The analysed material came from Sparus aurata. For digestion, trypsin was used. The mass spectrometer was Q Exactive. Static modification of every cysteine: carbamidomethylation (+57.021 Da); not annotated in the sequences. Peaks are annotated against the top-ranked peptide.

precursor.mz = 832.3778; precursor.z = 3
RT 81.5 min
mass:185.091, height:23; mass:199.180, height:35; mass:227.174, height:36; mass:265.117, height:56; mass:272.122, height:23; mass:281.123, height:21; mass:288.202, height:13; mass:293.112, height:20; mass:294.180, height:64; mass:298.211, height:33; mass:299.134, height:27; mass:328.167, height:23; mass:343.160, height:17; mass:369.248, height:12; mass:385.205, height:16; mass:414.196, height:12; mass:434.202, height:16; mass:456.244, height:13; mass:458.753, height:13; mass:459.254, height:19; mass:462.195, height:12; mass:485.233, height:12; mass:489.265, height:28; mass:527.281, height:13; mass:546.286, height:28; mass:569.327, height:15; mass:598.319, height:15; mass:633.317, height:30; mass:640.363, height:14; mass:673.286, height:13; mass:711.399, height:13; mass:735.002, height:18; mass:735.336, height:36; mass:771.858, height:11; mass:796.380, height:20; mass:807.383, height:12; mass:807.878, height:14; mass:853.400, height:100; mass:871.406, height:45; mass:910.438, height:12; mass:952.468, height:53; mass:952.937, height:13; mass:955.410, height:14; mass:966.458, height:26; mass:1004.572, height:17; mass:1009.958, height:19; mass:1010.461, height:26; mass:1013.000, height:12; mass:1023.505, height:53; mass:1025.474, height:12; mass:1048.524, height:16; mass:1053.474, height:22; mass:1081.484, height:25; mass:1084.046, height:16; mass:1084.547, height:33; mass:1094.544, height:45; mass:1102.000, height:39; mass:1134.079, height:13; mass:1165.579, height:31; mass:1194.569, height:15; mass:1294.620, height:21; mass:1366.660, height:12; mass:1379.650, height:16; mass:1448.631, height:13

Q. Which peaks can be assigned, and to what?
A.
y2 294.180
y8 966.458
y9 1081.484
y10 1194.569
y12 1379.650
y13 2+ 771.858
y14 2+ 807.383
y16 2+ 871.406
y17 2+ 952.937
y18 2+ 1009.958
y19 2+ 1053.474
y20 2+ 1102.000
y20 3+ 735.002
b2 293.112
a2 265.117
PSN-H2O internal 281.123
PSN internal 299.134
NAID internal 414.196
PSNY internal 462.195
y20 3+ iso1 735.336
y14 2+ iso1 807.878
y18 2+ iso1 1010.461

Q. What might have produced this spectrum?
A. YEPSNYGAAYNAIDGNRETDFK
Confidence: very high